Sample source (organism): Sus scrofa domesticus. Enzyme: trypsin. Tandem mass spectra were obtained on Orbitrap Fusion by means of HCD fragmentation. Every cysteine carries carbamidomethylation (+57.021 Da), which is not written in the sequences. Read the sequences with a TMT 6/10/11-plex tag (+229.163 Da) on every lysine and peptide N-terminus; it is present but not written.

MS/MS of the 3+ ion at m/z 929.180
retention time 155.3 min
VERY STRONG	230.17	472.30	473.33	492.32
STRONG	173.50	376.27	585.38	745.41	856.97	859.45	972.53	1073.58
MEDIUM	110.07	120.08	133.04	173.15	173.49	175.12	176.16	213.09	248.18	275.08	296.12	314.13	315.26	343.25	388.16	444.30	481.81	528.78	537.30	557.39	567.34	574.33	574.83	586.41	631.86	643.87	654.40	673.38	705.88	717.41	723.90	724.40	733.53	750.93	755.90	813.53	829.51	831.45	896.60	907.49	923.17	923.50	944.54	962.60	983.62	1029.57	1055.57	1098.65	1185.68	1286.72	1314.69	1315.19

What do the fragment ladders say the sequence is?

A neutral mass of 2784.518 Da follows from the precursor at m/z 929.180 with charge 3+.

Stepping through the y ions from the C-terminus, beginning from water plus a proton (19.018):
y1 376.27: +357.25 = K(+229.16)
y2 733.53: +357.26 = K(+229.16)
y3 896.60: +163.07 = Y
y4 983.62: +87.02 = S
y5 1098.65: +115.03 = D
y6 1185.68: +87.03 = S
y7 1286.72: +101.04 = T
The gap from the last y ion to the whole peptide (MH+) is 1498.81, which corresponds to a gap, left open

b ladder from the N-terminus, baseline proton = 1.007:
b1 343.25: +342.24 = L/I with the terminal +229.16
b2 472.30: +129.05 = E
b3 585.38: +113.08 = L/I
b4 745.41: +160.03 = C(+57.02)
b5 859.45: +114.04 = N
b6 972.53: +113.08 = L/I
b7 1073.58: +101.05 = T

Across the two ladders, b 1073.58 to the complement of y 1286.72: 426.23 = a gap, left open

Result: LELCNLT<gap 426.23>TSDSYKK, incomplete where a mass is shown. Mass does not tell L from I, so L stands for either.

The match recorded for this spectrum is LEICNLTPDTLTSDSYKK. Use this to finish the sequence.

- PDTL: calculated 426.211, observed 426.23
Calculated mass 2784.519 Da; observed 2784.518 Da.

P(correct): 99%
Annotation:
m/z 376.27: y1
m/z 733.53: y2
m/z 896.60: y3
m/z 983.62: y4
m/z 492.32: y4++
m/z 1098.65: y5
m/z 1185.68: y6
m/z 1286.72: y7
m/z 643.87: y7++
m/z 750.93: y9++
m/z 856.97: y11++
m/z 907.49: y12++
m/z 343.25: b1
m/z 472.30: b2
m/z 585.38: b3
m/z 745.41: b4
m/z 859.45: b5
m/z 972.53: b6
m/z 1073.58: b7
m/z 1055.57: b7-H2O
m/z 315.26: a1
m/z 444.30: a2
m/z 557.39: a3
m/z 717.41: a4
m/z 831.45: a5
m/z 944.54: a6
m/z 923.17: precursor-H2O+++
m/z 923.50: precursor-NH3+++
m/z 213.09: int. PD
m/z 275.08: int. CN
m/z 296.12: int. TPD-H2O
m/z 314.13: int. TPD
m/z 388.16: int. ICN
m/z 133.04: immonium C(cam)
m/z 230.17: whole tag